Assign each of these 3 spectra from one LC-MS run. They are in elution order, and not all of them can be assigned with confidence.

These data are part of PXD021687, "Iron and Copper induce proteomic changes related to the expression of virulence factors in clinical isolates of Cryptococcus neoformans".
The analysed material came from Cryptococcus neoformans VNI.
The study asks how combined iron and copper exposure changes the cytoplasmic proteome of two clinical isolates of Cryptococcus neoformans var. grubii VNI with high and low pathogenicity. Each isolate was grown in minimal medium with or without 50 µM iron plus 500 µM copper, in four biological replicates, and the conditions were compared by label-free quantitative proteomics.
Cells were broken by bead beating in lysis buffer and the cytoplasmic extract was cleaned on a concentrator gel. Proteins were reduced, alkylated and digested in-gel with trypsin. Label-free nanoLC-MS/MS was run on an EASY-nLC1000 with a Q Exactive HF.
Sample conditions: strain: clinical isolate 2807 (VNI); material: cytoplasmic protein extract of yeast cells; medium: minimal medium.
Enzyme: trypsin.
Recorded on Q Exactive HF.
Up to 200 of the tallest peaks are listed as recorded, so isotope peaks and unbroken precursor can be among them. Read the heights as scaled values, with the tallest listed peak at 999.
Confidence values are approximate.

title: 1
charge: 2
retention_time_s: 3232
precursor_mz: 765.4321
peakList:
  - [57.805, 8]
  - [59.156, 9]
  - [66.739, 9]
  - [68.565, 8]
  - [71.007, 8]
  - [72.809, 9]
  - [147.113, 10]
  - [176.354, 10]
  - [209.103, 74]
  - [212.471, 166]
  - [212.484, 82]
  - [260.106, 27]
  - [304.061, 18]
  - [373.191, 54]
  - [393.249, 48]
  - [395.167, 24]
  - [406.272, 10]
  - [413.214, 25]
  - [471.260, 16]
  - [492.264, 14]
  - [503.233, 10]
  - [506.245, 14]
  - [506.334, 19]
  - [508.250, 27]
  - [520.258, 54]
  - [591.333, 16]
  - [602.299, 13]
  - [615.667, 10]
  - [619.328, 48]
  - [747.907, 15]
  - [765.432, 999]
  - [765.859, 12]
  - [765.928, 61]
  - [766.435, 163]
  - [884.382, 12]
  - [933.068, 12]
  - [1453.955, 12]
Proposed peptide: AHGEIVALNVIHEK, probability 0.65
Ions assigned:
mz,ion
147.113,y1
209.103,b2
395.167,b4
413.214,y3
508.250,b5

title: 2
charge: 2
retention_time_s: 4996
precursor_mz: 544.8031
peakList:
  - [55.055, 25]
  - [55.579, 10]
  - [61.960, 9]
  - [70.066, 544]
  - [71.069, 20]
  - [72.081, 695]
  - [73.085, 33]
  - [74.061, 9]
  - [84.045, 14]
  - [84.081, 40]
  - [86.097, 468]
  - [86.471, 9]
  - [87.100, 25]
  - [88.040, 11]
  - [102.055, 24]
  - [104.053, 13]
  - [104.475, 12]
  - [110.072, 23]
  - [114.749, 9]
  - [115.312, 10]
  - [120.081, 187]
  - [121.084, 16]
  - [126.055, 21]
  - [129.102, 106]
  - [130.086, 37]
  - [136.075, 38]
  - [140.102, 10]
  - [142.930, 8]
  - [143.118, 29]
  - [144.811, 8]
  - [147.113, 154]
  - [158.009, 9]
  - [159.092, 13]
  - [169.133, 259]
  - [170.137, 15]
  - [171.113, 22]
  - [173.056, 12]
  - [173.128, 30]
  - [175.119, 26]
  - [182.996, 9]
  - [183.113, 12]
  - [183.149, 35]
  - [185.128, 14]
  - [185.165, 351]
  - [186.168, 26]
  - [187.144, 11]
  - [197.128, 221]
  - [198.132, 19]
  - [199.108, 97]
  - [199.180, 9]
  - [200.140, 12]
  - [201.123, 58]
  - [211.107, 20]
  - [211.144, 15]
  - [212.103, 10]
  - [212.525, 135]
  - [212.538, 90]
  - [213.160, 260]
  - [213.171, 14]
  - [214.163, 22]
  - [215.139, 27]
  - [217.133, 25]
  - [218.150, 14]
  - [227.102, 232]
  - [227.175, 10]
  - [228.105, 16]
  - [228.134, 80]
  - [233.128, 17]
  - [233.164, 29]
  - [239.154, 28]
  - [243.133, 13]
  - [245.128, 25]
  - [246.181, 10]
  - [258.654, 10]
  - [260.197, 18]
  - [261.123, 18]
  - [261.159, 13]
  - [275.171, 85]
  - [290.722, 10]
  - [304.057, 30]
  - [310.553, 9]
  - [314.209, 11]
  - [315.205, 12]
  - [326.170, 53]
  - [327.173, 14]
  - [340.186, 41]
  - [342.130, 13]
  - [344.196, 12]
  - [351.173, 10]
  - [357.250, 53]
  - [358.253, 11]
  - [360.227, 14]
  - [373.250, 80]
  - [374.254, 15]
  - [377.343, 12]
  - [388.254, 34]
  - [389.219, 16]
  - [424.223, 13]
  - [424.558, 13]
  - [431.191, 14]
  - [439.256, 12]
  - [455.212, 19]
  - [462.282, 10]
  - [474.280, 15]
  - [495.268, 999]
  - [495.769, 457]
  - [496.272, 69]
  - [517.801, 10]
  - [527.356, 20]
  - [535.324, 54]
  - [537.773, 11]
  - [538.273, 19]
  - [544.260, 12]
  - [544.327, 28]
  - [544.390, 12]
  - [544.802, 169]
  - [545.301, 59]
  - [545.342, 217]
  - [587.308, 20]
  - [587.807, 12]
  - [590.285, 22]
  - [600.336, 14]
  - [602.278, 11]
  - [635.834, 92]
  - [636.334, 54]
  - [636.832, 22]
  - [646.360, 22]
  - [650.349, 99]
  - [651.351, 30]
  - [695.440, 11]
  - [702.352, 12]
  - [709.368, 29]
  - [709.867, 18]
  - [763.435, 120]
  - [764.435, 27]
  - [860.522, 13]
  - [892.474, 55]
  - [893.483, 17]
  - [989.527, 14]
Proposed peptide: VPEIDFIGAK, probability 0.99
Ions assigned:
mz,ion
70.066,immonium P
71.069,immonium P M+1
72.081,immonium V
73.085,immonium V M+1
84.045,immonium E-H2O
84.081,immonium K-NH3
86.097,immonium L/I
87.100,immonium L/I M+1
88.040,immonium D
102.055,immonium E
120.081,immonium F
121.084,immonium F M+1
129.102,y1-H2O
130.086,y1-NH3
143.118,internal IG-CO
147.113,y1
169.133,a2
170.137,a2 M+1
171.113,internal IG
197.128,b2
198.132,b2 M+1
199.108,internal PE-CO
200.140,y2-H2O
201.123,y2-NH3
215.139,internal EI-CO
218.150,y2
227.102,internal PE
228.105,internal PE M+1
233.164,internal FI-CO
243.133,internal EI
261.159,internal FI
275.171,y3
326.170,b3
327.173,b3 M+1
340.186,internal PEI
388.254,y4
389.219,internal FIGA
439.256,b4
455.212,internal PEID
495.268,y9++
495.769,y9++ M+1
496.272,y9++ M+2
535.324,y5
544.802,parent++
545.301,parent++ M+1
602.278,internal PEIDF
650.349,y6
651.351,y6 M+1
763.435,y7
764.435,y7 M+1
892.474,y8
893.483,y8 M+1
989.527,y9

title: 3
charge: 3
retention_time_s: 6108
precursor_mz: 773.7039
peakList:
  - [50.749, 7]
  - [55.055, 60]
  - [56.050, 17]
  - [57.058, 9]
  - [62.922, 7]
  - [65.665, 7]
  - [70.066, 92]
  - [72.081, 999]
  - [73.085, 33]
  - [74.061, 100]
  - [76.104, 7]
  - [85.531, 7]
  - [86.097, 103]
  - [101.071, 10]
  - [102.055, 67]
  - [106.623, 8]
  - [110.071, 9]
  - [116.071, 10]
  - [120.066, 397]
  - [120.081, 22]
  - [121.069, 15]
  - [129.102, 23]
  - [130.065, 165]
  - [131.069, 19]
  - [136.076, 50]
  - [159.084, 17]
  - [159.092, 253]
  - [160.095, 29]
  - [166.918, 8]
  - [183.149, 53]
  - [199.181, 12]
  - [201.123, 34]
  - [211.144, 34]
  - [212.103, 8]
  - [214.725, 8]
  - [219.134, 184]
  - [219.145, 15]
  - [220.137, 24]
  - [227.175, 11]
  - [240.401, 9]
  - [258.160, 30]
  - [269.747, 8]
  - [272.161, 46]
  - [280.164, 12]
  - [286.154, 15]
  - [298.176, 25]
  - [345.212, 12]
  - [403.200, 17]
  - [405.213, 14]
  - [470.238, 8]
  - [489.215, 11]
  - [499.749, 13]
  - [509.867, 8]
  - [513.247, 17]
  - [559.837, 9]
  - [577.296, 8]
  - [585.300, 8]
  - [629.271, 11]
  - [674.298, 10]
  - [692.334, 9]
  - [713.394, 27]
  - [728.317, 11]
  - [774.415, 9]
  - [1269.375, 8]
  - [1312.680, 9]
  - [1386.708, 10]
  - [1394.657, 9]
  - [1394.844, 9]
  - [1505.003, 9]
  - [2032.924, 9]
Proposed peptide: TGLMKDDTDVPISAGHEFWVT, probability 0.80
Ions assigned:
mz,ion
70.066,immonium P
72.081,immonium V
73.085,immonium V M+1
74.061,a1
86.097,immonium L/I
102.055,y1-H2O
110.071,immonium H
120.066,y1
120.081,immonium F
121.069,y1 M+1
159.092,immonium W
160.095,immonium W M+1
183.149,internal PI-CO
201.123,y2-H2O
211.144,internal PI
219.134,y2
220.137,y2 M+1
258.160,internal WV-CO
272.161,b3
280.164,internal PIS-H2O
286.154,internal WV
298.176,internal PIS
403.200,b4
405.213,y3
489.215,b9++